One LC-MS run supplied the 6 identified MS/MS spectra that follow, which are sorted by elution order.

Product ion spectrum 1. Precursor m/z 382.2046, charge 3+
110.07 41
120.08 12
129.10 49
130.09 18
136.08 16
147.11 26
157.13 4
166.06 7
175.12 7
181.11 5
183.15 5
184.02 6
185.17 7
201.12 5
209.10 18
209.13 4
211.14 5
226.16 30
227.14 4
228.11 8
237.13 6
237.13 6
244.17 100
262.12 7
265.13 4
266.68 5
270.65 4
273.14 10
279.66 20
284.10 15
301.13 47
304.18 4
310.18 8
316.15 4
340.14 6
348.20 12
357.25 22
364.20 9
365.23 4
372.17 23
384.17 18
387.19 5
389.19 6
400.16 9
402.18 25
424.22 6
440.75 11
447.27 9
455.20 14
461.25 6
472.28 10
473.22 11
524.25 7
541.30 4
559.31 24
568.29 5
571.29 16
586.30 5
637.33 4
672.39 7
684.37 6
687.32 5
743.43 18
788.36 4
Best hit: TYHALSN[+0.9840]LPK (0.99)
Residues the ladder does not order: T1-Y2
What each peak is: 147.11: y_1 +K, 244.17: y_2 +P, 357.25: y_3 +L, 472.28: y_4 +N[+0.9840], 559.31: y_5 +S, 672.39: y_6 +L, 743.43: y_7 +A, 440.75: y_8++ +H, 402.18: b_3 +TYH, 473.22: b_4 +A, 586.30: b_5 +L, 788.36: b_7 +SN[+0.9840], 129.10: y_1-H2O, 130.09: y_1-NH3, 226.16: y_2-H2O, 227.14: y_2-NH3, 541.30: y_5-H2O, 384.17: b_3-H2O, 455.20: b_4-H2O, 568.29: b_5-H2O, 237.13: a_2, 181.11: internal HA-CO, 183.15: internal LP-CO, 201.12: internal LS, 209.10: internal HA, 211.14: internal LP, 273.14: internal YH-CO, 301.13: internal YH, 316.15: internal LSN[+0.9840], 372.17: internal YHA, 387.19: internal ALSN[+0.9840], 110.07: H immonium, 136.08: Y immonium

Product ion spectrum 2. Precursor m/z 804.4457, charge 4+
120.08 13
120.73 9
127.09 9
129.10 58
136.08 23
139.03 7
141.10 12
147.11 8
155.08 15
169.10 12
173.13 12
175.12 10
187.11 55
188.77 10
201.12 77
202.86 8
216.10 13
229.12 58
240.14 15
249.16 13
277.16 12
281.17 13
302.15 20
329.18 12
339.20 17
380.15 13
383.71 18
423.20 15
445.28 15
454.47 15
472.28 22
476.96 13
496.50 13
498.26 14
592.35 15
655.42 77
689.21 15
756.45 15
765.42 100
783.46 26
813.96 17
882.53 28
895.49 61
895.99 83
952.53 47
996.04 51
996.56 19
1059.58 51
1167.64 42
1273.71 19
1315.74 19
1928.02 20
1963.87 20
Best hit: VEEAKLLVSQGASIYIENKEEKTPLQVAK (0.90)
Residues the ladder does not order: V1-E2, E3-L7, S9-Q10, G11-I14, I16-T23, P24-L25, Q26-A28
What each peak is: 147.11: y_1 +K, 445.28: y_4 +QVA, 655.42: y_6 +PL, 813.96: y_14++, 895.49: y_15++ +Y, 1059.58: y_19++, 229.12: b_2 +VE, 783.46: b_7, 882.53: b_8 +V, 129.10: y_1-H2O, 996.56: y_9-NH3, 952.53: b_9-NH3, 1928.02: b_18-NH3, 201.12: a_2, 169.10: internal VS-H2O, 187.11: internal VS, 216.10: internal SQ, 249.16: internal IY-CO, 277.16: internal IY, 329.18: internal EAK, 339.20: internal PLQ, 136.08: Y immonium, 895.99: y_15++ iso1

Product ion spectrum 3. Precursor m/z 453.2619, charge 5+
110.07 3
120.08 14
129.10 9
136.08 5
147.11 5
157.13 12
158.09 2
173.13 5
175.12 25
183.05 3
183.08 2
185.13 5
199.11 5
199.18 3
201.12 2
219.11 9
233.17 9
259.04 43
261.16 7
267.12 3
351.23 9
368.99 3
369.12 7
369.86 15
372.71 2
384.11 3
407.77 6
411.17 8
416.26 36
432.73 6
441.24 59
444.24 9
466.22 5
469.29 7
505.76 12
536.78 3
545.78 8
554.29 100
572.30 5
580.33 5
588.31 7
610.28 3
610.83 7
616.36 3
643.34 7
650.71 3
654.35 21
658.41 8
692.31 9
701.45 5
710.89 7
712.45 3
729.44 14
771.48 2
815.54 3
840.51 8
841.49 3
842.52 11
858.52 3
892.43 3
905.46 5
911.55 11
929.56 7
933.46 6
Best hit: IAQLRFLLSLPEHRGDAAVR (0.99)
Residues the ladder does not order: I1-A2, L4-F6, G15-D16, A17-V19
What each peak is: 175.12: y_1 +R, 416.26: y_4 +AAV, 588.31: y_6 +GD, 372.71: y_7++ +R, 441.24: y_8++ +H, 505.76: y_9++ +E, 554.29: y_10++ +P, 369.86: y_10+++, 610.83: y_11++ +L, 654.35: y_12++ +S, 710.89: y_13++ +L, 650.71: y_17+++, 185.13: b_2 +IA, 729.44: b_6, 842.52: b_7 +L, 158.09: y_1-NH3, 432.73: y_8-NH3++, 545.78: y_10-NH3++, 157.13: a_2, 701.45: a_6, 173.13: internal LS-CO, 201.12: internal LS, 233.17: internal FL-CO, 261.16: internal FL, 466.22: internal HRGD, 469.29: internal AQLR, 110.07: H immonium, 120.08: F immonium

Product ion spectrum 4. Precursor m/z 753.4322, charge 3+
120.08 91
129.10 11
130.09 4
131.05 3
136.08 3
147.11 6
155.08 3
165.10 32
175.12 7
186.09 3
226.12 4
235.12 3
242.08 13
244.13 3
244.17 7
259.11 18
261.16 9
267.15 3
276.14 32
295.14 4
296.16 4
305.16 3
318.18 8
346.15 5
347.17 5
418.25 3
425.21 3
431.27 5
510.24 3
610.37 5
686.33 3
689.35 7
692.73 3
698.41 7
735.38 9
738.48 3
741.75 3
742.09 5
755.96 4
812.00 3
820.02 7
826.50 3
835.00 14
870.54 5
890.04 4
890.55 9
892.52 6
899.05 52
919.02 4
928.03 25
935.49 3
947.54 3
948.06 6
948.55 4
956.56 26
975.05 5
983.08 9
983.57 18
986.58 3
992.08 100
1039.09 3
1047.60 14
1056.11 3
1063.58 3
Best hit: FQADGTYTLIIRLRHNVIK (0.99)
Residues the ladder does not order: T8-R14, H15-I18
What each peak is: 147.11: y_1 +K, 610.37: y_5, 738.48: y_12++, 820.02: y_13++ +Y, 870.54: y_14++ +T, 899.05: y_15++ +G, 956.56: y_16++ +D, 992.08: y_17++ +A, 1056.11: y_18++ +Q, 276.14: b_2 +FQ, 347.17: b_3 +A, 129.10: y_1-H2O, 130.09: y_1-NH3, 890.04: y_15-H2O++, 983.08: y_17-H2O++, 983.57: y_17-NH3++, 259.11: b_2-NH3, 120.08: F immonium, 136.08: Y immonium, 890.55: y_15-H2O++ iso1

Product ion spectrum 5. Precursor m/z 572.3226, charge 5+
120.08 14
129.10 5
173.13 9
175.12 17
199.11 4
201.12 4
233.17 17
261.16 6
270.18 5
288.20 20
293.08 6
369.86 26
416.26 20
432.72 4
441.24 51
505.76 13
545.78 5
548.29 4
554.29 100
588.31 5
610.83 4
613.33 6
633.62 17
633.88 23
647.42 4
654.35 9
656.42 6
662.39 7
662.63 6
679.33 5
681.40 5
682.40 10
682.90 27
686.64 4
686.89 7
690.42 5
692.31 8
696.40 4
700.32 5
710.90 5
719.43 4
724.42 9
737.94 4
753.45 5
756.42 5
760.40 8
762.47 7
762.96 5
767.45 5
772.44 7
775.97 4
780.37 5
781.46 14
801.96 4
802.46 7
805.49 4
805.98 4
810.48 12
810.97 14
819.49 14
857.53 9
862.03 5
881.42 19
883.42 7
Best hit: NPDLRIAQLRFLLSLPEHRGDAAVR (0.90)
Residues the ladder does not order: N1-L12, H18-R19, G20-D21, A22-V24
What each peak is: 175.12: y_1 +R, 416.26: y_4 +AAV, 588.31: y_6 +GD, 441.24: y_8++ +HR, 505.76: y_9++ +E, 554.29: y_10++ +P, 369.86: y_10+++, 610.83: y_11++ +L, 654.35: y_12++ +S, 719.43: b_12++, 775.97: b_13++ +L, 819.49: b_14++ +S, 432.72: y_8-NH3++, 545.78: y_10-NH3++, 767.45: b_13-NH3++, 810.48: b_14-H2O++, 810.97: b_14-NH3++, 173.13: internal LS-CO, 201.12: internal LS, 233.17: internal FL-CO, 261.16: internal FL, 120.08: F immonium

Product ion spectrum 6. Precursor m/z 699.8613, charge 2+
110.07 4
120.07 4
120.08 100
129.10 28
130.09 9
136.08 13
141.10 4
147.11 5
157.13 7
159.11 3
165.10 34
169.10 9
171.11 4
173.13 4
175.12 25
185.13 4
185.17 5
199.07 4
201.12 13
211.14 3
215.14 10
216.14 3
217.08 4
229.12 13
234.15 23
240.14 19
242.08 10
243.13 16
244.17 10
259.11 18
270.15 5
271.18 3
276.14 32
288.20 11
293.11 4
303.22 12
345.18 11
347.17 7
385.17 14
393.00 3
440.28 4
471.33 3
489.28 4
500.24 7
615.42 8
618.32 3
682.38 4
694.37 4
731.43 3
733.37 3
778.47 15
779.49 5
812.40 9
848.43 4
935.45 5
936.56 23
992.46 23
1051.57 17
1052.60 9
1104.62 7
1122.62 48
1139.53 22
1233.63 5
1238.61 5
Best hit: FQADGTYTLIIR via the M+1 peak (0.90)
Residues the ladder does not order: F1-Q2, G5-T6, T8-I10
What each peak is: 175.12: y_1 +R, 288.20: y_2 +I, 615.42: y_5 +TLI, 778.47: y_6 +Y, 936.56: y_8 +GT, 1051.57: y_9 +D, 1122.62: y_10 +A, 276.14: b_2 +FQ, 347.17: b_3 +A, 271.18: y_2-NH3, 1104.62: y_10-H2O, 1233.63: y_11-NH3, 259.11: b_2-NH3, 215.14: internal TL, 120.08: F immonium, 136.08: Y immonium

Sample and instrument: The sample material stems from Homo sapiens. Protein cleavage by trypsin. Tandem mass spectra were obtained by HCD.